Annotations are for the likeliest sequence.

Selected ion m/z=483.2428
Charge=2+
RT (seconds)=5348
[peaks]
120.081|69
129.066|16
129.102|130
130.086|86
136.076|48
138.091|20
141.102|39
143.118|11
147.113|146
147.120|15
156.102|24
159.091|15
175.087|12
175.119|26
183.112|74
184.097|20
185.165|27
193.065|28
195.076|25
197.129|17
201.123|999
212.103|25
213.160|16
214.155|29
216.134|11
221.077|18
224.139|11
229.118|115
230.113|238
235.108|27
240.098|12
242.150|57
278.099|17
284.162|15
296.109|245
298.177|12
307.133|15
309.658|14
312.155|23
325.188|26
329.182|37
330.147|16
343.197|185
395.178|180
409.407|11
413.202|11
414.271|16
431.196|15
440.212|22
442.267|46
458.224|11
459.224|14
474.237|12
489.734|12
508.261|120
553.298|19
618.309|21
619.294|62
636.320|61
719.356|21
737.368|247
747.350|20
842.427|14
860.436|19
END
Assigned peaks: {"a2": 201.123, "y6": 737.368, "y2": 296.109, "internal-TQ": 230.113, "internal-LTQ": 343.197, "y3": 395.178, "y1": 147.113, "y1-H2O": 129.102, "y4": 508.261, "b2": 229.118, "y1-NH3": 130.086, "y5-NH3": 619.294, "y5": 636.320, "internal-QI": 242.150, "internal-TQIV": 442.267, "internal-QI-CO": 214.155, "internal-IV-CO": 185.165, "internal-LTQ-H2O": 325.188, "internal-TQ-H2O": 212.103, "b3-H2O": 312.155, "b4-H2O": 440.212, "y6-H2O": 719.356, "b5-H2O": 553.298, "y2-H2O": 278.099, "internal-IV": 213.160, "parent-H2O(2+)": 474.237, "b4": 458.224}
Putative peptide: DLTQIVC[+45.9877]K, 0.99
Chemical formula: C40H72N10O13S2 | Mass error: -1.2 ppm | Intensity explained: 80% | Bond coverage: 6 of 7 | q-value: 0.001 | Source protein: Uncharacterized protein (AXG93_942s1090, A0A176WEB0) | Location: 117-124 | Protein's organism: Marchantia polymorpha | Precursor neutral mass: 964.471 Da

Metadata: Sample: Marchantia polymorpha. enzyme=trypsin. Instrument: Orbitrap Exploris 480 (fragmentation by HCD).